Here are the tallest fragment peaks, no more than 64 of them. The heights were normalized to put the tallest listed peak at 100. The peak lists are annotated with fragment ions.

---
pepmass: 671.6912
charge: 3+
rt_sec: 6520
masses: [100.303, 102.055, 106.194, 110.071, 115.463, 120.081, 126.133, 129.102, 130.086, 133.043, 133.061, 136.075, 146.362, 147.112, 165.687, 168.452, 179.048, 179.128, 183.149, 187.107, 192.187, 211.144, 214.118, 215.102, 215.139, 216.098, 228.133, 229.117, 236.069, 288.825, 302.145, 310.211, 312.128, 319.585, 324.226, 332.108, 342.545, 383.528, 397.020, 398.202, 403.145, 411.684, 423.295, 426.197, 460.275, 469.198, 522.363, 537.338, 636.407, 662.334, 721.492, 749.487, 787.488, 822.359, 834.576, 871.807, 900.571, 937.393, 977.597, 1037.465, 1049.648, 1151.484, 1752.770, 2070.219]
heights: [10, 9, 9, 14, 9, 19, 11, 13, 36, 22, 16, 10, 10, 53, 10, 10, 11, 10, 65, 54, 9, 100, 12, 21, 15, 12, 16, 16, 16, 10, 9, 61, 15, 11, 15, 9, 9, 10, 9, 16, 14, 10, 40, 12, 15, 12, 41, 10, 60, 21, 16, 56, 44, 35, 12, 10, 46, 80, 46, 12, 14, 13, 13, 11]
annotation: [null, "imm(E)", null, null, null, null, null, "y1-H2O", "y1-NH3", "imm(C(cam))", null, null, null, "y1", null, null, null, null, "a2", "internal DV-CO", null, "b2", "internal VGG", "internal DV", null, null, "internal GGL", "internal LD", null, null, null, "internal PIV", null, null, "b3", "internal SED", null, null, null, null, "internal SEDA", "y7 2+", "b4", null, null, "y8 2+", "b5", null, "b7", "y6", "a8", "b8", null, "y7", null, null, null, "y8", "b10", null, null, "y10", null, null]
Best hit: LPIVVGGLLDVDC[Carbamidomethyl]SEDAIK - 0.98
Mass error: +0.9 ppm
Explained intensity: 66%
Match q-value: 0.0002
Species: Brugia malayi
Order taken from the database: L1-P2, S14-I18

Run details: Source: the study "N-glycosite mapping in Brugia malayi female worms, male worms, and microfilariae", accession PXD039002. The sample under study is from Brugia malayi. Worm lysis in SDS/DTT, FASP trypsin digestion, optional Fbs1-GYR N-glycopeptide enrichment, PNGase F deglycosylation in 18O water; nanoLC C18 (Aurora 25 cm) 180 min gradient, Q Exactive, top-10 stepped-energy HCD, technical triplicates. Experimental condition: material: whole worms; time: adult female; treatment: PNGase F deglycosylation in 18O water; extract: total tryptic peptides (no enrichment). Digest: trypsin. Mass spectrometer Q Exactive, fragmentation HCD.